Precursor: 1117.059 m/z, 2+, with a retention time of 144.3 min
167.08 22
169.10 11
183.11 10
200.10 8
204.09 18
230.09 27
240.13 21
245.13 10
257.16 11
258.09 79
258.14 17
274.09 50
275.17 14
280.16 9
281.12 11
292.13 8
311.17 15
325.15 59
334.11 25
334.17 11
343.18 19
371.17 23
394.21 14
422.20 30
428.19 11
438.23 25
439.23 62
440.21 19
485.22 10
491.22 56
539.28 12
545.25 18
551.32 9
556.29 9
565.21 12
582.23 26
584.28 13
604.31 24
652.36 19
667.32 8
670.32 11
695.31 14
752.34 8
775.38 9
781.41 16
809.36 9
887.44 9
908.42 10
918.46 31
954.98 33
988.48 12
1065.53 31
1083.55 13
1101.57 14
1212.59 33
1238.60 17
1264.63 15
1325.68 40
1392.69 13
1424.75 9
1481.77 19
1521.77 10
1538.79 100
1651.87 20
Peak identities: 275.17 y2, 438.23 y3, 551.32 y4, 652.36 y5, 781.41 y6, 918.46 y7, 1065.53 y8, 1212.59 y9, 1325.68 y10, 1424.75 y11, 1481.77 y12, 1538.79 y13, 1651.87 y14, 954.98 y16^2, 325.15 b3, 422.20 b4, 582.23 b5, 695.31 b6, 752.34 b7, 809.36 b8, 908.42 b9, 257.16 y2-18, 258.14 y2-17, 1521.77 y13-17, 565.21 b5-17, 183.11 a2, 394.21 a4, 667.32 a6, 230.09 int. PC[+57.0215]-28, 258.09 int. PC[+57.0215], 292.13 int. YQ, 311.17 int. VNP, 371.17 int. PC[+57.0215]I, 428.19 int. PC[+57.0215]IG, 485.22 int. NPC[+57.0215]I, 584.28 int. PC[+57.0215]IGGV
Possible identities:
#1 [-17.0265]-QVNPC[+57.0215]IGGVIFFHETLYQK [0.99]
Modifications: cyclisation to pyroglutamate on the N-terminus and carbamidomethylation on C5
Molecular formula: C104H153N25O28S
Theoretical neutral mass: 2232.1038 Da
Intensity explained: 61%
Cleavages seen: 15 of 18
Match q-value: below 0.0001
Source protein: Fructose-bisphosphate aldolase (ALDOA, A0A671VEZ0)
Species: Sparus aurata

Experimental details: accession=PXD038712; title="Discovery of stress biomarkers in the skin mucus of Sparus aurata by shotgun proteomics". Sample origin: Sparus aurata. The sample: material: skin mucus; treatment: repeated net-handling. The peptides result from digestion with trypsin. Spectra from Q Exactive.